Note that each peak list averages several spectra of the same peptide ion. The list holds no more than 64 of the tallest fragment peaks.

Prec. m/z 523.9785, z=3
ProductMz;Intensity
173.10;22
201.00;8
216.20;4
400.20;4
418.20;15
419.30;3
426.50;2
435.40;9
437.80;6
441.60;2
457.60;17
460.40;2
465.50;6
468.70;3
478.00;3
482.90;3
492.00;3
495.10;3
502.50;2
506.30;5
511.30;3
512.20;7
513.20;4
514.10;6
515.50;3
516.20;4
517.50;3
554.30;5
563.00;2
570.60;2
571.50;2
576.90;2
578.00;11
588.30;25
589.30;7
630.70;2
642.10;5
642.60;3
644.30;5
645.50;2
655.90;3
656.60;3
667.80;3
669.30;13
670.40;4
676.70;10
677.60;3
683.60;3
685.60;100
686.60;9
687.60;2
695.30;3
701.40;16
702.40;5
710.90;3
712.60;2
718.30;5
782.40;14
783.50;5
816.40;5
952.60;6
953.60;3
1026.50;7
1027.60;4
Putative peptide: SISKKPLDIGLPSSK [0.99]
Molecular formula: C70H124N18O22 | Calculated mass: 1568.9138 Da
Annotated peaks:
y4 418.20
y6 588.30
y7 701.40
y8 816.40
y10 1026.50
y11²⁺ 578.00
y13²⁺ 685.60
y13³⁺ 457.60
b2 201.00
b8²⁺ 435.40
b11²⁺ 576.90
b13²⁺ 669.30
a2 173.10
y13-H2O²⁺ or y13-NH3²⁺ 676.70
y4+i 419.30
y6+i 589.30
y7+i 702.40
y10+i 1027.60

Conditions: Organism(s): Rattus norvegicus. The fragmentation method was CID. The fragment scans are low resolution (about ±0.5 m/z).